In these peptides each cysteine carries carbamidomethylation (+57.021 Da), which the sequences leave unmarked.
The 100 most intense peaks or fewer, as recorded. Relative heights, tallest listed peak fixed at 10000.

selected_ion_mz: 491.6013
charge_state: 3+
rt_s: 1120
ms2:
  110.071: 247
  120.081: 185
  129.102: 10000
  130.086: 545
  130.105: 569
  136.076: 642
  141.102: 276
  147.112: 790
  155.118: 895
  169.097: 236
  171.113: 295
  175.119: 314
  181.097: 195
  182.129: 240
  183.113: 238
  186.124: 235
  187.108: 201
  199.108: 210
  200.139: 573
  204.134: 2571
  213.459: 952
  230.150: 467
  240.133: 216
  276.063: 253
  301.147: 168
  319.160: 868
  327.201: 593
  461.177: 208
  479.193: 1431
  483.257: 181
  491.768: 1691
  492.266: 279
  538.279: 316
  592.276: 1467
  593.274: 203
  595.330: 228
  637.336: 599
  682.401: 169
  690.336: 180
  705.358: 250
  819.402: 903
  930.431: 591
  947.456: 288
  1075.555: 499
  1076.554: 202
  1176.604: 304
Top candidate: KAPTKQNLLCN[Deamidated]GK
Confidence: very strong, 99%
Monoisotopic mass: 1471.7817 Da
Observed mass: 1471.782 Da
Residues whose order the peaks leave open: K1-A2
Identified fragments: y1-H2O at 129.10 | y1-NH3 at 130.09 | y1-H2O M+1 at 130.11 | internal AP-CO at 141.10 | y1 at 147.11 | internal AP at 169.10 | internal PT-CO at 171.11 | internal PT-H2O at 181.10 | b2-H2O at 182.13 | b2-NH3 at 183.11 | y2-H2O at 186.12 | y2-NH3 at 187.11 | internal PT at 199.11 | b2 at 200.14 | y2 at 204.13 | internal TK at 230.15 | internal CN[Deamidated] at 276.06 | y3 at 319.16 | internal PTK at 327.20 | y4-H2O at 461.18 | y4 at 479.19 | y9^2+ at 538.28 | y5 at 592.28 | y5 M+1 at 593.27 | y11^2+ at 637.34 | y6 at 705.36 | y7 at 819.40 | y8-NH3 at 930.43 | y8 at 947.46 | y9 at 1075.56 | y9 M+1 at 1076.55 | y10 at 1176.60

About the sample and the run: The sample originates from Dreissena polymorpha. Digestion: trypsin. Instrument used: Q Exactive HF.